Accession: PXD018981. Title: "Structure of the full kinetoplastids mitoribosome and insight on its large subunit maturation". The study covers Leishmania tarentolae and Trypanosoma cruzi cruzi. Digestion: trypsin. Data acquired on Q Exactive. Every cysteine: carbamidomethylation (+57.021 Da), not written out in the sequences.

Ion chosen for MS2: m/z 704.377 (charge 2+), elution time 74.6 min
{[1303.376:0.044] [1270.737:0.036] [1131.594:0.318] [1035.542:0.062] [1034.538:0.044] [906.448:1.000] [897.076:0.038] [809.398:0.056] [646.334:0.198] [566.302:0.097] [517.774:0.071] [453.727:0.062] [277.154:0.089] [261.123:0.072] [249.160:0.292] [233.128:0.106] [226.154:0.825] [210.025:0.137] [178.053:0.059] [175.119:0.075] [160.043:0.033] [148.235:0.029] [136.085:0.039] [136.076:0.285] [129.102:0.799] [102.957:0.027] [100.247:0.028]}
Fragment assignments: y1 175.119 | y5 646.334 | y6 809.398 | y7 906.448 | y7^2+ 453.727 | y8 1034.538 | y8^2+ 517.774 | y9 1131.594 | y9^2+ 566.302 | b2 277.154 | a2 249.160 | internal PK 226.154 | internal PY-28 233.128 | internal PY 261.123 | immonium Y 136.076
Rank 1: YLPKPYPCTIR (confidence 0.99)
Mods: only the fixed ones | Calculated monoisotopic mass: 1406.7380 Da | Matched intensity: 73% | Cleavages seen: 6 of 10 | Observed mass: 1406.739 Da | Stretches of unproven order: Y1-L2, P7-I10